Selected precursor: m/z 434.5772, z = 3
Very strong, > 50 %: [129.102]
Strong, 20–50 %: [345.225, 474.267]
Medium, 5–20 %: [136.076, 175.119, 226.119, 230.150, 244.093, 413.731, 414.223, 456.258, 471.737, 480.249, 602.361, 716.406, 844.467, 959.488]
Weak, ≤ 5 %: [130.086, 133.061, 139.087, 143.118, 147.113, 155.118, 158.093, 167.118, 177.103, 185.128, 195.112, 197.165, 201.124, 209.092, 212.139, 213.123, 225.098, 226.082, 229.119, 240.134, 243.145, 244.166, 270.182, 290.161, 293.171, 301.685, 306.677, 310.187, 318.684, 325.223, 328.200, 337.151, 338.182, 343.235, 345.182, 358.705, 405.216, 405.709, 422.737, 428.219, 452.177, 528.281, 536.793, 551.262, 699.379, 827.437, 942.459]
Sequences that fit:
* TKIDQNKEGLR (almost certain)
Modified residues: none
Molecular formula: C54H96N18O19
Precursor error: -0.1 ppm
Bond coverage: 8 of 10
Neutral mass: 1300.710 Da
Stretches of unproven order: T1-K2, G9-L10
Fragment assignments:
y1 +R: 175.12
y3 +GL: 345.23
y4 +E: 474.27
y5 +K: 602.36
y5^2: 301.69
y6 +N: 716.41
y6^2: 358.71
y7 +Q: 844.47
y7^2: 422.74
y8 +D: 959.49
y8^2: 480.25
y9^2 +I: 536.79
b2 +TK: 230.15
b3 +I: 343.24
y1-NH3: 158.09
y3-NH3: 328.20
y4-H2O: 456.26
y5-NH3^2: 293.17
y6-NH3: 699.38
y7-NH3: 827.44
y7-H2O^2: 413.73
y7-NH3^2: 414.22
y8-NH3: 942.46
y8-NH3^2: 471.74
y9-NH3^2: 528.28
b2-H2O: 212.14
b2-NH3: 213.12
b3-H2O: 325.22
internal-ID-CO: 201.12
internal-ID: 229.12
internal-NK: 243.15
internal-DQ: 244.09

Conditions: Proteolysis was carried out with trypsin. Spectra were acquired on Q Exactive.